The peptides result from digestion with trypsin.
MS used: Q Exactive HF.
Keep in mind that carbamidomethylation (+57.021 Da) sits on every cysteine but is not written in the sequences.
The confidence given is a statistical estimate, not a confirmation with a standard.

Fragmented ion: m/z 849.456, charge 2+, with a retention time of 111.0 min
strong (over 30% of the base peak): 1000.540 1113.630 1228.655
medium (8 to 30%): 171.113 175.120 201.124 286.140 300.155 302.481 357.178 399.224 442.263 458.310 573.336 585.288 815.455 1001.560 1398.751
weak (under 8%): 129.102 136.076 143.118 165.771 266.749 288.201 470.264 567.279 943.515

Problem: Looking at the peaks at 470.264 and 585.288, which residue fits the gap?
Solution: A gap of 115.024 fits aspartate (D), residue mass 115.027.

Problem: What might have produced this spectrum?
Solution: ADLGLDIGQEIDAVIR [99%]

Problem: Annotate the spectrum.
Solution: [(143.12, "internal LG-CO"), (171.11, "internal LG"), (175.12, "y1+"), (286.14, "internal DLG"), (288.20, "y2+"), (300.16, "b3+"), (357.18, "b4+"), (399.22, "internal DLGL"), (458.31, "y4+"), (470.26, "b5+"), (567.28, "b6-H2O+"), (573.34, "y5+"), (585.29, "b6+"), (815.46, "y7+"), (943.52, "y8+"), (1000.54, "y9+"), (1113.63, "y10+"), (1228.66, "y11+"), (1398.75, "y13+")]

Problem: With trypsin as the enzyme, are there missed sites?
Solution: Zero missed sites.

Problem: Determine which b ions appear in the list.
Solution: b3, b4, b5 and b6.

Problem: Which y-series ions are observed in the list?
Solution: y1, y2, y4, y5, y7, y8, y9, y10, y11 and y13.

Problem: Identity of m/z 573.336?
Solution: The peak at m/z 573.336 belongs to y5+, i.e. the last 5 residues (DAVIR), charge 1+.